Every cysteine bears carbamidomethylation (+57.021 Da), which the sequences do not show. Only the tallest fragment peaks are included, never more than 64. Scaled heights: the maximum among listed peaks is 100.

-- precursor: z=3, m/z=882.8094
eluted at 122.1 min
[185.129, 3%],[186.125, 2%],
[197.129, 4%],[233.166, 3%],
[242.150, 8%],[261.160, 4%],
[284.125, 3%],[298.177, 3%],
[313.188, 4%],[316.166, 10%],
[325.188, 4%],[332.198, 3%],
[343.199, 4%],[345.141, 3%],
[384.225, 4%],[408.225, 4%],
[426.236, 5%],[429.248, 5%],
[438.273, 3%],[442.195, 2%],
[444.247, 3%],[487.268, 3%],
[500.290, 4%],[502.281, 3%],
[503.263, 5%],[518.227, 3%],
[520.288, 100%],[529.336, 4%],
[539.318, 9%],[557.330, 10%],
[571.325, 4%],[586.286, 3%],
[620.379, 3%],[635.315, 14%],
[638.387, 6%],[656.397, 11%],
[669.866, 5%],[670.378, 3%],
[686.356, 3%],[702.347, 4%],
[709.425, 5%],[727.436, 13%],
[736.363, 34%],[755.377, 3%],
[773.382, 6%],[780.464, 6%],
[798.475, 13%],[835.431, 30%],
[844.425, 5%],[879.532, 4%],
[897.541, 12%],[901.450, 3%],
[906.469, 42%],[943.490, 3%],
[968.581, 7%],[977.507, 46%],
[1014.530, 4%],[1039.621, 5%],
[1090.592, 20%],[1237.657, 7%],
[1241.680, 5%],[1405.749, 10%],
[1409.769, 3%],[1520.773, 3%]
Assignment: AGLTTLVAAVAASDPAFLAAVTDPTFR
Assignment confidence: very strong
Other contenders: none close
PTMs: none
Chemical formula: C120H192N30O37
Monoisotopic mass: 2645.4065 Da
Bond coverage: 20 of 26
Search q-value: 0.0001
Protein match: FAS1 domain-containing protein (CHLRE_12g492650v5, A0A2K3D1W6)
Residues: 329-355
Organism: Chlamydomonas reinhardtii
Precursor neutral mass: 2645.406 Da
Annotated peaks: 520.288 = y4+, 635.315 = y5+, 736.363 = y6+, 835.431 = y7+, 906.469 = y8+, 977.507 = y9+, 1090.592 = y10+, 1237.657 = y11+, 1405.749 = y13+, 1520.773 = y14+, 242.150 = b3+, 343.199 = b4+, 444.247 = b5+, 557.330 = b6+, 656.397 = b7+, 727.436 = b8+, 798.475 = b9+, 897.541 = b10+, 968.581 = b11+, 1039.621 = b12+, 1241.680 = b14+, 1409.769 = b16+, 502.281 = y4-H2O+, 503.263 = y4-NH3+, 325.188 = b4-H2O+, 426.236 = b5-H2O+, 539.318 = b6-H2O+, 638.387 = b7-H2O+, 709.425 = b8-H2O+, 780.464 = b9-H2O+, 879.532 = b10-H2O+, 529.336 = a6+, 185.129 = internal LA, 233.166 = internal FL-CO, 261.160 = internal FL, 284.125 = internal DPA, 313.188 = internal AAVA, 316.166 = internal PAF, 332.198 = internal AFL, 345.141 = internal AASD, 429.248 = internal PAFL, 500.290 = internal PAFLA, 571.325 = internal PAFLAA

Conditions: The sample material stems from Chlamydomonas reinhardtii. Proteolysis: trypsin. The measurements were made on Orbitrap Exploris 480.